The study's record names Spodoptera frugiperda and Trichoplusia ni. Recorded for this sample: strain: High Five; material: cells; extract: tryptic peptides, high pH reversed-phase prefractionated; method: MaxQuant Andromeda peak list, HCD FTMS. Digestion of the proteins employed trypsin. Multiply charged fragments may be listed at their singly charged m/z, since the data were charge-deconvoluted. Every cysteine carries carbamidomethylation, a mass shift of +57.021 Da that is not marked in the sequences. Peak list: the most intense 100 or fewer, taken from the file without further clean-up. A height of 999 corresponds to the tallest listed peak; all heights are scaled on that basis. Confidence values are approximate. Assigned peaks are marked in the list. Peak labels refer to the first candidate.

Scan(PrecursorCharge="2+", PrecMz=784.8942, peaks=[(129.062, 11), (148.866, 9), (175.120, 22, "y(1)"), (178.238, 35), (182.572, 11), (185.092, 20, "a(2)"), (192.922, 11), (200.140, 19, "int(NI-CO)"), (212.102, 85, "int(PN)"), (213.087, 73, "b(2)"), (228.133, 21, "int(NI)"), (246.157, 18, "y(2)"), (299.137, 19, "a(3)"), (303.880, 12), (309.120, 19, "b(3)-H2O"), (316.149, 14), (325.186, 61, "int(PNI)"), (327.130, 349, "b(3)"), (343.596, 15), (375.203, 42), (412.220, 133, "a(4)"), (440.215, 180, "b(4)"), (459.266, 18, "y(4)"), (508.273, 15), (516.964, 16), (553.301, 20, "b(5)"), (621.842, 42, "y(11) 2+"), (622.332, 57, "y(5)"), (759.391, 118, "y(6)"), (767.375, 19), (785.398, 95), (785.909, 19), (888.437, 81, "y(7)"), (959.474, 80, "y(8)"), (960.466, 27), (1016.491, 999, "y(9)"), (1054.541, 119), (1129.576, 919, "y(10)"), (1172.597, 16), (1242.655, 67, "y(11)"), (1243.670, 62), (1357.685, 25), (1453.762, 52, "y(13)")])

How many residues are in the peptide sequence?
14 residues.

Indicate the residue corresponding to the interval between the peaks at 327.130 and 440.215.
The difference is 113.085, which corresponds to leucine or isoleucine (L/I), residue mass 113.084.

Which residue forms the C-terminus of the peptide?
Arginine, symbol R.

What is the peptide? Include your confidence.
DPNIIGAEHYNVAR (prob. 99%)

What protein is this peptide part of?
ATP synthase subunit beta (LOC118268204, A0A9R0D344, Spodoptera frugiperda), residues 398 to 411; it is shared, with other genes numbering 4.

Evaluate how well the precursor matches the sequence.
From the calculated m/z, 784.8944, an error of -0.3 ppm follows.

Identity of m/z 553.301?
The signal at m/z 553.301 corresponds to b(5), namely the first 5 residues (DPNII), charge 1+.